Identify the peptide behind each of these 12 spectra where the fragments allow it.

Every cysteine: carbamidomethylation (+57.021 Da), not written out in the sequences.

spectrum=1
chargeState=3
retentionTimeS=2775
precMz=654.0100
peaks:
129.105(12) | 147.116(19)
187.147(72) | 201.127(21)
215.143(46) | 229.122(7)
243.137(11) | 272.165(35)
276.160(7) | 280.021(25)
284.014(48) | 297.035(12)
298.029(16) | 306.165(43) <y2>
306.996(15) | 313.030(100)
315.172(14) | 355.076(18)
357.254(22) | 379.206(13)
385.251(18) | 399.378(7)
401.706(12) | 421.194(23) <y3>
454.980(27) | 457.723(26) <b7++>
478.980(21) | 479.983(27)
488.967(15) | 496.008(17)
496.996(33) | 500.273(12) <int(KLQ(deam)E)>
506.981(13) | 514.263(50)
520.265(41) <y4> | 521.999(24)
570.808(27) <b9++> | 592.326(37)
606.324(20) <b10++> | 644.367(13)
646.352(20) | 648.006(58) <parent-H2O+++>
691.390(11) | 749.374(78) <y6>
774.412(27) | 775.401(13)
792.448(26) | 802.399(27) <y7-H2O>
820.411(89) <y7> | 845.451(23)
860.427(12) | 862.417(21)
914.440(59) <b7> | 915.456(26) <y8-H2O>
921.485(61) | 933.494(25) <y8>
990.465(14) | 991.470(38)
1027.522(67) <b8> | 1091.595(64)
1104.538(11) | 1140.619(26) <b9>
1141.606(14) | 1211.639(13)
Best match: RKLQ(deam)EEELLATQVDMR
Match confidence: 80%
Lower-ranked matches: RKLQEEELLATQVDMR with an M+1 precursor - 5%
Either deamidation, or the instrument picked a heavier isotope.
Source protein: Coiled-coil domain-containing protein 50 (CCDC50, Q8IVM0)
Protein positions: 180-195

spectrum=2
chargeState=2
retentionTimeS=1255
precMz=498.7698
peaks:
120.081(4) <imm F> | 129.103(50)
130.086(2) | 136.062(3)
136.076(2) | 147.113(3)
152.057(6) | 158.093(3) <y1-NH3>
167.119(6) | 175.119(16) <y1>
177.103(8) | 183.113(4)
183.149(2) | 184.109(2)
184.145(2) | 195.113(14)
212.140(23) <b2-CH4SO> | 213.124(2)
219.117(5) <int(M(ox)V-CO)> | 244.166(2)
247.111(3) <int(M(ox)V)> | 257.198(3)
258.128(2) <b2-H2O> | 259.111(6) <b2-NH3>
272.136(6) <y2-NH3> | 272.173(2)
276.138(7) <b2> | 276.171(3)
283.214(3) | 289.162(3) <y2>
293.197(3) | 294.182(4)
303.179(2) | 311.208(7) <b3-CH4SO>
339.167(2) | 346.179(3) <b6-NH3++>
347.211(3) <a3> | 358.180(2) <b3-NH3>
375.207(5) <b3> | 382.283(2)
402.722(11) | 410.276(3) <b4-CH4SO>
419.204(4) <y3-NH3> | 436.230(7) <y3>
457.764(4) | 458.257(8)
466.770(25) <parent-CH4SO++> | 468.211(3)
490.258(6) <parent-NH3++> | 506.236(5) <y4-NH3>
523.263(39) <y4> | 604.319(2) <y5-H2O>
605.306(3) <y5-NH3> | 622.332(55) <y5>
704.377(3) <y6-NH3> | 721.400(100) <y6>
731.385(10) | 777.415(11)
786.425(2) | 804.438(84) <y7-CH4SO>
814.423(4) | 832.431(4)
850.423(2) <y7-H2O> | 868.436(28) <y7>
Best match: KM(ox)VVSFNR
Match confidence: 99%
Precursor mass error: +2.8 ppm
Order taken from the database: none

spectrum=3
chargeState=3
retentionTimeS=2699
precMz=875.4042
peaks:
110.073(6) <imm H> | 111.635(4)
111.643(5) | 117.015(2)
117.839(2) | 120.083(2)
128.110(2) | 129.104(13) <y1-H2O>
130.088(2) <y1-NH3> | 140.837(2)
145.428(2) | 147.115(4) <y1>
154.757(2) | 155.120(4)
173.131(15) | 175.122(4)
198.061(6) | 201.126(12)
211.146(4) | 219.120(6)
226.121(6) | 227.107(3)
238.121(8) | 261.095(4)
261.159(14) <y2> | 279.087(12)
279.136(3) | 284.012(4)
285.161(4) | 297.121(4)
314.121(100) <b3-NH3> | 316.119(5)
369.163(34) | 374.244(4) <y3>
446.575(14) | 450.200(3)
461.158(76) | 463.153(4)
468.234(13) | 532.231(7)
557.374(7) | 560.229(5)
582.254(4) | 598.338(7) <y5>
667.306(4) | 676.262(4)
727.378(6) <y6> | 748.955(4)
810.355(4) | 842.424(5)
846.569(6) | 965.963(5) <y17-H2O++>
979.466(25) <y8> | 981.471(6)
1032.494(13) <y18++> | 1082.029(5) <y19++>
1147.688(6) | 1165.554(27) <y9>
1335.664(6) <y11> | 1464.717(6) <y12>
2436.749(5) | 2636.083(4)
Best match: QAMMVDQAN(deam)GIEAVWHDESHLNK
Match confidence: 80%
Lower-ranked matches: QAMMVDQ(deam)ANGIEAVWHDESHLNK - 10%
The fragments leave the site open.
Source protein: Histo-blood group ABO system transferase (ABO, P16442)
Protein positions: 286-308

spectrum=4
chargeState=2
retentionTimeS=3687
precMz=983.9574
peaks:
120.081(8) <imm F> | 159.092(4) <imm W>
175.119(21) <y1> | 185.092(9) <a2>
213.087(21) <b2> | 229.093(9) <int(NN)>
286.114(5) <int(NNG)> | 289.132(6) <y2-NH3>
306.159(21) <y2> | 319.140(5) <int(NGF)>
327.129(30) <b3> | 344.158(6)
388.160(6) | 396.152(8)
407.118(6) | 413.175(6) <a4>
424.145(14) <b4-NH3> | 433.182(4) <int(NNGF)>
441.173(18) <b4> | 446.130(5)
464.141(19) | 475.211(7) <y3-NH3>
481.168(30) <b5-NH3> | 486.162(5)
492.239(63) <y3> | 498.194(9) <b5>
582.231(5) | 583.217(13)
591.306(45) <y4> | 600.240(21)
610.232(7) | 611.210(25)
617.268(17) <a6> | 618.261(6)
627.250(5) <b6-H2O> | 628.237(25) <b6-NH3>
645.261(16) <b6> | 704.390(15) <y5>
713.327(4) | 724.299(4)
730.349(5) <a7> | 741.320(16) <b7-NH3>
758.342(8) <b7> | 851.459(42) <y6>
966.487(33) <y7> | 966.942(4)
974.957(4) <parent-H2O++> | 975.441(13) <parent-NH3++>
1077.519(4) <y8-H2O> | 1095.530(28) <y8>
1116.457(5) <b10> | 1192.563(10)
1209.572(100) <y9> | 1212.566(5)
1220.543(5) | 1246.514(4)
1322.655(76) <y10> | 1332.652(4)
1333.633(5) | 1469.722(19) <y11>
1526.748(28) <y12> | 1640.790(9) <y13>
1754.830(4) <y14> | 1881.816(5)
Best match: PDNNGFINEDFIVWMR
Match confidence: 99%
Precursor mass error: -2.1 ppm
Source protein: Cell cycle control protein 50A (TMEM30A, Q9NV96)
Protein positions: 247-262
Order taken from the database: P1-D2

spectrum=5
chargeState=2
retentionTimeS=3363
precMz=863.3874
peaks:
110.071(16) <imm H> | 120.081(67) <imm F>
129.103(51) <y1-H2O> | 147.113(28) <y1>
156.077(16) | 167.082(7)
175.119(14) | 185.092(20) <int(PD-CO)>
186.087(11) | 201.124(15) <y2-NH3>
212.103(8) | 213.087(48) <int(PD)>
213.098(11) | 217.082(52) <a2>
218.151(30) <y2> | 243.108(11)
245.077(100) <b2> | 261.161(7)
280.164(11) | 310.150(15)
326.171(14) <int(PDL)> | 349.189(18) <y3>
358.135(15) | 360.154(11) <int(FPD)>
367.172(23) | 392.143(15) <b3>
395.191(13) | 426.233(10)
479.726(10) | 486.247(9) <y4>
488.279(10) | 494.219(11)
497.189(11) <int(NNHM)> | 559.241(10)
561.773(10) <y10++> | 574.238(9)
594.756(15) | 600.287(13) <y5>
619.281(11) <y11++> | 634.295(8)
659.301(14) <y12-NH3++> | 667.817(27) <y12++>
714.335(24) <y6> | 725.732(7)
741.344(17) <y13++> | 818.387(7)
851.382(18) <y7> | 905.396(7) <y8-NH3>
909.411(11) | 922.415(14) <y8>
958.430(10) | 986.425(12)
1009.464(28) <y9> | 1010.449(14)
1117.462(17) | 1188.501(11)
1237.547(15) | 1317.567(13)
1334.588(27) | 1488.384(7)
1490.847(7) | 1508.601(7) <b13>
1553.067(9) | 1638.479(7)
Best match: DEFPDLSAHNNHMAK
Match confidence: 99%
Precursor mass error: +1.5 ppm
Source protein: Creatine kinase B-type (CKB, P12277)
Protein positions: 18-32
Order taken from the database: D1-E2

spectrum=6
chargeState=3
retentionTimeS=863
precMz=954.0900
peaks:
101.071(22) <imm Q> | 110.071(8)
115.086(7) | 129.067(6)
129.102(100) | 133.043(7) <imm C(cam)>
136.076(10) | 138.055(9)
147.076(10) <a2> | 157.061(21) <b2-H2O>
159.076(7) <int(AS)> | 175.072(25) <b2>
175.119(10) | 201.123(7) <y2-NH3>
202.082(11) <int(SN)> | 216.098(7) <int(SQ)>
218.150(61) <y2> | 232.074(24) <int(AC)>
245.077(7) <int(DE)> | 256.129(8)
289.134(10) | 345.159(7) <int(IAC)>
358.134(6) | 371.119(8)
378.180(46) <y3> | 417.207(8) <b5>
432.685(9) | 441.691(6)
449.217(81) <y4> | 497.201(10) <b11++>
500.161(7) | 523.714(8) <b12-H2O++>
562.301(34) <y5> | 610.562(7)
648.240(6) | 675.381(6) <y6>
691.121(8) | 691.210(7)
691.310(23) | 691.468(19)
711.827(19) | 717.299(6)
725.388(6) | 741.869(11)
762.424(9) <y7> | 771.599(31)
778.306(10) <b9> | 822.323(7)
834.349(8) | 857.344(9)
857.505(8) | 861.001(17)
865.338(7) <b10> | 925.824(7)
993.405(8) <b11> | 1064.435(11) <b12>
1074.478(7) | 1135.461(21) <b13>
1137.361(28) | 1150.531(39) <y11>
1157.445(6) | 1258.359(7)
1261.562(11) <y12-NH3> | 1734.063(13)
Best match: SSGGKGGSCSQAASSNSAQGSDESLIACKA with an M+1 precursor
Match confidence: 90%
Order taken from the database: G3-K5, G6-C9, S14-Q19, G20-E23, K29-A30

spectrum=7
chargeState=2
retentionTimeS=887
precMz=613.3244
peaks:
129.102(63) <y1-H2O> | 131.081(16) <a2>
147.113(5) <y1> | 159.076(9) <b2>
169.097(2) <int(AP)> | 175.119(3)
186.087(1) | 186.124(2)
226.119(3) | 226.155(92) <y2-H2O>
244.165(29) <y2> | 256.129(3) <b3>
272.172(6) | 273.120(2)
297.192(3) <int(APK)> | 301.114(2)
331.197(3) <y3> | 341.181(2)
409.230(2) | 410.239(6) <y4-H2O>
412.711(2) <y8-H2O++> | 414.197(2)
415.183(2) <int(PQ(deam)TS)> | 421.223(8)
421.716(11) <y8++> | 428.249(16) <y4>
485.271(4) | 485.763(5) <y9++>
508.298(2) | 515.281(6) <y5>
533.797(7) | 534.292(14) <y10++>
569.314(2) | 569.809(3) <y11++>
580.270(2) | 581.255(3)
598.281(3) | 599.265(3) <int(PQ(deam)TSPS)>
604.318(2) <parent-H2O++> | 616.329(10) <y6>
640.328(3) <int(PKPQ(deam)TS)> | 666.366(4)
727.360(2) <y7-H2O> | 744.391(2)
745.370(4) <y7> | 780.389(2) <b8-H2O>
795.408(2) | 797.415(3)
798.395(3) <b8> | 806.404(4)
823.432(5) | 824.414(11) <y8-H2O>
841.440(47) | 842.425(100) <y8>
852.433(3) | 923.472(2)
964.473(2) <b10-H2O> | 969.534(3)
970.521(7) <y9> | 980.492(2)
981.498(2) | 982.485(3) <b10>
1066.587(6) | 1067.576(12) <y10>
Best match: SAPKPQ(deam)TSPSPK
Match confidence: 99%
Precursor mass error: -0.6 ppm
Source protein: Adenylyl cyclase-associated protein 1 (CAP1, Q01518)
Protein positions: 301-312
Order taken from the database: none

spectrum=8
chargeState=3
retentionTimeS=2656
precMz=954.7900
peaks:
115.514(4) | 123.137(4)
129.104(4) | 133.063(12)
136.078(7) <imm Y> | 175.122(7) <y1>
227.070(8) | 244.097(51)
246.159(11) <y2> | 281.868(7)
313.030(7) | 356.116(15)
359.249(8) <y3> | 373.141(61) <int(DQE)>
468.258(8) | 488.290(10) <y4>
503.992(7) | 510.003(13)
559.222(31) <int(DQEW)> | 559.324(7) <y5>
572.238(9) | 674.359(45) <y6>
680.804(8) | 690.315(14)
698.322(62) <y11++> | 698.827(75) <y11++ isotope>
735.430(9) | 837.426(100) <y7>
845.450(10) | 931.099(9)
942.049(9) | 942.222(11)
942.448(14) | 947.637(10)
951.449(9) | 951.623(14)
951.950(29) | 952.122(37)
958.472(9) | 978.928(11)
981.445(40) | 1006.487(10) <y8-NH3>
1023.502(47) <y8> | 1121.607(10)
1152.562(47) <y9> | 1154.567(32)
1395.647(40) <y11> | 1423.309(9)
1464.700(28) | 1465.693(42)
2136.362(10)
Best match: KEAVSTPSRM(ox)AHRDQEWYDAEIAR
Match confidence: 90%
Precursor mass error: -1.2 ppm
Source protein: Coiled-coil domain-containing protein 50 (CCDC50, Q8IVM0)
Protein positions: 157-180
Order taken from the database: K1-R13, D14-Q15

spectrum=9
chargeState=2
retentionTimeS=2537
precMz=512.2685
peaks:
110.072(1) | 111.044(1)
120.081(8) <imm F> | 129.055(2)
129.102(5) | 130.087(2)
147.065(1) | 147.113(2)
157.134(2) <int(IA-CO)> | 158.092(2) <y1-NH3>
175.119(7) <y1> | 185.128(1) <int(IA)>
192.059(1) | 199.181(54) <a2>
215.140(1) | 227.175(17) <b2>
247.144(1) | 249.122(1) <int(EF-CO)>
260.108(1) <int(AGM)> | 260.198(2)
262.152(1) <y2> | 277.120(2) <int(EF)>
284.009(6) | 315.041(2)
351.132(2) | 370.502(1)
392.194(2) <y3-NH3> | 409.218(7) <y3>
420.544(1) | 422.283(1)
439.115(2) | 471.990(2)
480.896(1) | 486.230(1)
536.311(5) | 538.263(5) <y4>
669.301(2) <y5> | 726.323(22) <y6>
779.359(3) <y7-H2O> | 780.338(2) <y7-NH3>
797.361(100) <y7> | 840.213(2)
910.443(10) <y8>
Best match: IIAGMEFSR
Match confidence: 99%
Precursor mass error: +0.5 ppm
Source protein: Sphingosine 1-phosphate receptor 1 (S1PR1, P21453)
Protein positions: 344-352
Order taken from the database: none

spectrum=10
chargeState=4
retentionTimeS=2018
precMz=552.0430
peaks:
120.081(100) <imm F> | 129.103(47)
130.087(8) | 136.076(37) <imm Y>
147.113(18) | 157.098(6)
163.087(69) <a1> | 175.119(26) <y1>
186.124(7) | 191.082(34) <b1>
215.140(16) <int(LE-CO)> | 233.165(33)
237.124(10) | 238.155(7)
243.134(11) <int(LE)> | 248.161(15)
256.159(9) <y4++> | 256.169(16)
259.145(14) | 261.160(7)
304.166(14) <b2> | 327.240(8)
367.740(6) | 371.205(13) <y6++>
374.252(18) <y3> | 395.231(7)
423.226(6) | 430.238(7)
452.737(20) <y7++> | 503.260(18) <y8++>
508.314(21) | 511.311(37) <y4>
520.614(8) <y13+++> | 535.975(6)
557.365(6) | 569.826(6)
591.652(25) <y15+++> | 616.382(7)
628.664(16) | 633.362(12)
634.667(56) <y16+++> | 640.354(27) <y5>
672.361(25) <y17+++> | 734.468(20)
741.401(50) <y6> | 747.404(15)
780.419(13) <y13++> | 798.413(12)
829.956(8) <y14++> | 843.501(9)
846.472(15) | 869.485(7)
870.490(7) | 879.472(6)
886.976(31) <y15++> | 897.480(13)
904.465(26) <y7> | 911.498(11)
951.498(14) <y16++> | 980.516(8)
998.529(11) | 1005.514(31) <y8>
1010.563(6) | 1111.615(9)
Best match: (carb)-FLENVIRDAVTYTEHAKR
Match confidence: 99%
Precursor mass error: +4.1 ppm
Source protein: Histone H4 (H4C1, P62805)
Protein positions: 62-79
Order taken from the database: I6-V10, A16-K17

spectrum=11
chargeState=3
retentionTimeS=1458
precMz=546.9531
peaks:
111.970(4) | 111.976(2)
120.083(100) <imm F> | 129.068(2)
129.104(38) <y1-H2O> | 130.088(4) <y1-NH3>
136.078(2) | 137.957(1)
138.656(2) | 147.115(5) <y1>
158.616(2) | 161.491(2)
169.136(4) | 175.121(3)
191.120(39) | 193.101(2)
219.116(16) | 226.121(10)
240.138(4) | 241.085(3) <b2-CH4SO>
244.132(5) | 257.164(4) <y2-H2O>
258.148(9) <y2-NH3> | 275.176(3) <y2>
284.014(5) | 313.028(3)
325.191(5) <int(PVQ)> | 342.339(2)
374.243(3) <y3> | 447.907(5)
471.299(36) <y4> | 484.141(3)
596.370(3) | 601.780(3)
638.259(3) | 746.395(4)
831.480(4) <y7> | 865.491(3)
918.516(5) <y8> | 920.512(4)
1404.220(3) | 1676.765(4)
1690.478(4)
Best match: (ac)-M(ox)DLFRSTMKPVQK
Match confidence: 99%
Precursor mass error: +6.4 ppm
Source protein: Endoplasmic reticulum chaperone BiP (HSPA5, P11021)
Protein positions: 332-344
Order taken from the database: M1-R5, T7-K9

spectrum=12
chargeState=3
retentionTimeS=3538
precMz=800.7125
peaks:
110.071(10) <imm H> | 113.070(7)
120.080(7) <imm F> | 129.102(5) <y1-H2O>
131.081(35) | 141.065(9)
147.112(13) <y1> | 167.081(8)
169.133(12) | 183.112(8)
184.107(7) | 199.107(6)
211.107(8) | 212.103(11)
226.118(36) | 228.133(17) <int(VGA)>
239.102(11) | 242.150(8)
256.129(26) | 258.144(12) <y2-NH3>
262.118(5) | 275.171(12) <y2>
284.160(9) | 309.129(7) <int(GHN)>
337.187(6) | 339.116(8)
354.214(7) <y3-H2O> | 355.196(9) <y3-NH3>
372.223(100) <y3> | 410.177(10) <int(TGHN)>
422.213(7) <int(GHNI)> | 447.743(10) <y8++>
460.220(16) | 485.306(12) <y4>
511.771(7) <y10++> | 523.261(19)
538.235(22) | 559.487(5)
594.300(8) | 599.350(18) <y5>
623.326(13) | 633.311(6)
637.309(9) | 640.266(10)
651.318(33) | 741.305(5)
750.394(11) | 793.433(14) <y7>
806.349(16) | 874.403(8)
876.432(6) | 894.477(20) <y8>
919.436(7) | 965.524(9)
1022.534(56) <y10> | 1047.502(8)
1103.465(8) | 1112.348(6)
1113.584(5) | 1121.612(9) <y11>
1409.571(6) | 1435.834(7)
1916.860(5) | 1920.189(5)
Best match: (ac)-PVSCFNIQMCVGATGHNIPQK
Match confidence: 99%
Precursor mass error: -1.2 ppm
Source protein: Integrin alpha-IIb (ITGA2B, P08514)
Protein positions: 512-532
Order taken from the database: P1-C10, G12-A13, G15-H16

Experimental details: The material is from Homo sapiens. How were the ions fragmented? By HCD.